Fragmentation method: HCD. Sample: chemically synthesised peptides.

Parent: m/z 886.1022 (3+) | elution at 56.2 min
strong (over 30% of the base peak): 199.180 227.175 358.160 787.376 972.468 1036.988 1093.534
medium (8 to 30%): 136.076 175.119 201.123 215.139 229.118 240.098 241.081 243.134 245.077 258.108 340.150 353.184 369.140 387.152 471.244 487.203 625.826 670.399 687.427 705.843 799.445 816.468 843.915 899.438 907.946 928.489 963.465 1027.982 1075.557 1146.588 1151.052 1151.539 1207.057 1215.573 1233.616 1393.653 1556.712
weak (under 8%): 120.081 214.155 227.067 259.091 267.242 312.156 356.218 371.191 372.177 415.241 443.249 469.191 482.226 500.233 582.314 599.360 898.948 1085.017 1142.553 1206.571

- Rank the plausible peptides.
  LLEDLEEQLYC[Carbamidomethyl]SAFEEAALTRR - confident, 99%

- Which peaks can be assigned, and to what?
  - 120.081: immonium F
- 136.076: immonium Y
- 175.119: y1
- 199.180: a2
- 201.123: internal-DL-CO
- 215.139: internal-LT
- 227.067: internal-ED-H2O
- 227.175: b2
- 229.118: internal-DL
- 240.098: internal-EQ-H2O
- 241.081: internal-EE-H2O
- 243.134: internal-LE
- 245.077: internal-ED
- 258.108: internal-EQ
- 259.091: internal-EE
- 340.150: internal-LED-H2O
- 353.184: internal-EQL-H2O
- 356.218: b3
- 358.160: internal-LED
- 369.140: internal-EEQ-H2O
- 371.191: internal-EQL
- 372.177: internal-LEE
- 387.152: internal-EEQ
- 415.241: y3-NH3
- 443.249: a4
- 471.244: b4
- 487.203: internal-EDLE
- 500.233: internal-LEEQ
- 582.314: y10 2+
- 599.360: y5-NH3
- 625.826: y11 2+
- 670.399: y6-NH3
- 687.427: y6
- 705.843: y12 2+
- 787.376: y13 2+
- 799.445: y7-NH3
- 816.468: y7
- 843.915: y14 2+
- 898.948: y15-H2O 2+
- 899.438: y15-NH3 2+
- 907.946: y15 2+
- 928.489: y8-NH3
- 963.465: y16-H2O 2+
- 972.468: y16 2+
- 1027.982: y17-H2O 2+
- 1036.988: y17 2+
- 1075.557: y9-NH3
- 1085.017: y18-NH3 2+
- 1093.534: y18 2+
- 1146.588: y10-NH3
- 1151.052: y19 2+
- 1206.571: y20-H2O 2+
- 1207.057: y20-NH3 2+
- 1215.573: y20 2+
- 1233.616: y11-NH3
- 1393.653: y12-NH3
- 1556.712: y13-NH3

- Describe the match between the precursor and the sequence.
  The m/z calculates to 886.1023, so the error is -0.1 ppm.